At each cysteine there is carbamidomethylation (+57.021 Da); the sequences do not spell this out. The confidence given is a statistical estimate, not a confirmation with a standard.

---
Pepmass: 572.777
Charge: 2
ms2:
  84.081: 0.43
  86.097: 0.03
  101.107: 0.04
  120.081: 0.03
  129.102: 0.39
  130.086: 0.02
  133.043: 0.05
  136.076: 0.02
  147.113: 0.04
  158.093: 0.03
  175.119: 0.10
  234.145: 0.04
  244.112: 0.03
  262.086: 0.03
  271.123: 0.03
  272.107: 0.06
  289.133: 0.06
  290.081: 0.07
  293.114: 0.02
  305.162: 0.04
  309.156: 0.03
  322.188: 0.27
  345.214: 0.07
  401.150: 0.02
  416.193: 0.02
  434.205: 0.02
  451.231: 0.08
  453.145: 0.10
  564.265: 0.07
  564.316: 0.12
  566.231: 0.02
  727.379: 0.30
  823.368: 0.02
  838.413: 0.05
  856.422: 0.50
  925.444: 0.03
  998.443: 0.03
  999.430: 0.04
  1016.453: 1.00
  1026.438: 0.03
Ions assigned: 84.081 -> K-NH3 immonium | 86.097 -> L/I immonium | 101.107 -> a1+ | 120.081 -> F immonium | 133.043 -> C(cam) immonium | 136.076 -> Y immonium | 158.093 -> y1-NH3+ | 175.119 -> y1+ | 262.086 -> int CE-CO | 271.123 -> b2-H2O+ | 272.107 -> b2-NH3+ | 289.133 -> b2+ | 290.081 -> int CE | 293.114 -> int EY | 305.162 -> y2-NH3+ | 322.188 -> y2+ | 401.150 -> b3-NH3+ | 434.205 -> y3-NH3+ | 451.231 -> y3+ | 453.145 -> int CEY | 564.265 -> parent-NH3++ | 564.316 -> y4+ | 566.231 -> int CEYI | 727.379 -> y5+ | 823.368 -> b6+ | 838.413 -> y6-H2O+ | 856.422 -> y6+ | 998.443 -> y7-H2O+ | 999.430 -> y7-NH3+ | 1016.453 -> y7+
Assignment: KCEYIEFR (0.99)
Mods: only the fixed ones | Monoisotopic mass: 1143.5383 Da | Explained intensity: 84% | Bond coverage: 7 of 7 | Observed mass: 1143.539 Da | Order not fixed by the main ion series: none

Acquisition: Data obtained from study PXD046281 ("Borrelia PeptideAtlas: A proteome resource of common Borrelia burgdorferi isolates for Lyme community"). Species sampled: Borreliella burgdorferi. Sample details: run type: fraction series; strain: B31-5A4; extract: total proteome, high pH reversed-phase fractionation; fraction: fraction 13.